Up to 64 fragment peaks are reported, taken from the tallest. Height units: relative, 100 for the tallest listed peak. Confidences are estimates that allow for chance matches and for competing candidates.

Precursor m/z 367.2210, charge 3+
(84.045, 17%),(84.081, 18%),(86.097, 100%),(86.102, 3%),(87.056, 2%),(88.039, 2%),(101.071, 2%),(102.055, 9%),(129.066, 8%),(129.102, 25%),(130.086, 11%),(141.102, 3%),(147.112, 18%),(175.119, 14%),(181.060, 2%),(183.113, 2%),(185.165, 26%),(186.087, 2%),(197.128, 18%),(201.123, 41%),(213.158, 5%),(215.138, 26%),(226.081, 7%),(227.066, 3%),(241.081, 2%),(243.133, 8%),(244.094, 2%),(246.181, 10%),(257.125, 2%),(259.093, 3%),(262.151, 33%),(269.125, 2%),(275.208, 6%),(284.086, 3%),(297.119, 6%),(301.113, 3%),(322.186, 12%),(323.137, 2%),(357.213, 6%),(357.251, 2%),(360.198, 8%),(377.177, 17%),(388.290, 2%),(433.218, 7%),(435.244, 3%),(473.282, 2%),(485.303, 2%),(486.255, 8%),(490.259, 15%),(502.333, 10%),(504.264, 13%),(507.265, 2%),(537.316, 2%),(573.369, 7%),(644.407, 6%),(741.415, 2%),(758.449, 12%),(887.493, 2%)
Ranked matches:
1. VLENAANIKK, 0.99
PTMs: none | Error: +1.3 ppm | Bonds covered: 8 of 9 | Precursor neutral mass: 1098.641 Da
Fragment annotation:
- 147.112: y1
- 275.208: y2
- 388.290: y3
- 502.333: y4
- 573.369: y5
- 644.407: y6
- 758.449: y7
- 887.493: y8
- 213.158: b2
- 129.102: y1-H2O
- 130.086: y1-NH3
- 485.303: y4-NH3
- 741.415: y7-NH3
- 435.244: y8-H2O++
- 185.165: a2
- 257.125: int. NAA
- 84.045: E-H2O immonium
- 84.081: K-NH3 immonium
- 86.097: L/I immonium
- 87.056: N immonium
- 102.055: E immonium

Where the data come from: Proteins were proteolysed with trypsin. Mass spectrometer: Q Exactive Plus.